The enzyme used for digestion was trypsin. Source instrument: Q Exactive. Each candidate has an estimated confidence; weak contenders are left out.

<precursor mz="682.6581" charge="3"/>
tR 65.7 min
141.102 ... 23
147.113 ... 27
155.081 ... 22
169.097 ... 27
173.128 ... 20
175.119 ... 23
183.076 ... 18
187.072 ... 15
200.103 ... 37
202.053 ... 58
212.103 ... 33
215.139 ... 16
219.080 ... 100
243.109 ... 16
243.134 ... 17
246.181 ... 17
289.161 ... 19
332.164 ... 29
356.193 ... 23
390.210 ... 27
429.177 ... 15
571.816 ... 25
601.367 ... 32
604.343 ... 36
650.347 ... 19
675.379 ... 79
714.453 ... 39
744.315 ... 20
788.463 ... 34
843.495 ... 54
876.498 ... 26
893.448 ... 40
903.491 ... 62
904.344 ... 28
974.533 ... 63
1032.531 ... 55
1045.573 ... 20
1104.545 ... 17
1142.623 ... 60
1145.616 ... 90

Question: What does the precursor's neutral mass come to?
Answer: The value is 2044.952 Da, the product of (m/z − 1.00728) and 3.

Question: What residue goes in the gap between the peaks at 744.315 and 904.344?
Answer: The observed gap, 160.029, agrees with the residue mass of cysteine (C) with carbamidomethylation, 160.031.

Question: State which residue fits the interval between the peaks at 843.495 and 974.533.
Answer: Taking the difference yields 131.038, in agreement with methionine (M), residue mass 131.040.

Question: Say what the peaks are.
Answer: {"147.113": "y1", "183.076": "b2-NH3", "200.103": "b2", "246.181": "y2", "356.193": "int INQ", "429.177": "int PAME", "571.816": "y10 2+", "601.367": "y5", "714.453": "y6", "744.315": "b7", "843.495": "y7", "904.344": "b8", "974.533": "y8", "1045.573": "y9", "1142.623": "y10"}

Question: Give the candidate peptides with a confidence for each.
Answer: AQGEETQC(cam)PAMEINQLVK
Confidence: 99%

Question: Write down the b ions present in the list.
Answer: b2, b7 and b8.

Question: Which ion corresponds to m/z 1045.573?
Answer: The signal at m/z 1045.573 is annotated y9: the last 9 residues (AMEINQLVK), charge 1+.

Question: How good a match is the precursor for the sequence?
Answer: m/z calculated: 682.6592. Resulting error: -1.6 ppm.

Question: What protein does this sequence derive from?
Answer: Dipeptidyl-peptidase (MXAN_3774, Q1D5W7), residues 118 to 135.